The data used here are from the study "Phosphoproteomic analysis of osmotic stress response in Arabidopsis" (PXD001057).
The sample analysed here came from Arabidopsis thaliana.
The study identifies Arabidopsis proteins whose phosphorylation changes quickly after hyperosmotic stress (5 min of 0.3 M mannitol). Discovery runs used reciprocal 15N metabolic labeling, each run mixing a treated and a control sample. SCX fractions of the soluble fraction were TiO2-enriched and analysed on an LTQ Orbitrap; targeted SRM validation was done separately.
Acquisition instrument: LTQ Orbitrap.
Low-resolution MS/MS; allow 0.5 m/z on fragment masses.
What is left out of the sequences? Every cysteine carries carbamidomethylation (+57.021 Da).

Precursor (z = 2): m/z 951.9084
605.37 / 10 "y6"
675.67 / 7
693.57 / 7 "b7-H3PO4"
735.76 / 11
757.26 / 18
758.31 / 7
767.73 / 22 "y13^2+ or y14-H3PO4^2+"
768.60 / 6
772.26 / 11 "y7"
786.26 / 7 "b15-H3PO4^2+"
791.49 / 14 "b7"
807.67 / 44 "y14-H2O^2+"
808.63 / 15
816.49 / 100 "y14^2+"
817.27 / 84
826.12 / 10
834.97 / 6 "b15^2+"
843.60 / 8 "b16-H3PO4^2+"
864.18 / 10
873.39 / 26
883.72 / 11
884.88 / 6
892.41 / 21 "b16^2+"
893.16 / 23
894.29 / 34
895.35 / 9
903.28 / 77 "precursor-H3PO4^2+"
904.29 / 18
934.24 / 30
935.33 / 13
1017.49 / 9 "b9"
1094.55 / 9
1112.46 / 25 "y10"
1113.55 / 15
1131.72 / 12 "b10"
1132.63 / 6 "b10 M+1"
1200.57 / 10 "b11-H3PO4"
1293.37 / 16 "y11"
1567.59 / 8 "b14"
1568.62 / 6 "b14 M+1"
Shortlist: {"SALPLKT(ph)PENS(ph)PTATDT": 0.90, "S(ph)ALPLKTPENS(ph)PTATDT": 0.05}
These differ only in where the modification sits.
Mods: phosphorylation on T7 and phosphorylation on S11; Molecular formula: C74H125N19O35P2; Monoisotopic mass: 1901.8061 Da; Error: -2.0 ppm; Share of listed intensity explained: 54%; From protein: Nuclear pore complex protein NUP50A (NUP50A, Q9C829); Position in protein: 424-440; Precursor neutral mass: 1901.802 Da; Order not fixed by the main ion series: S1-L3, P4-K6, P8-E9, P12-A14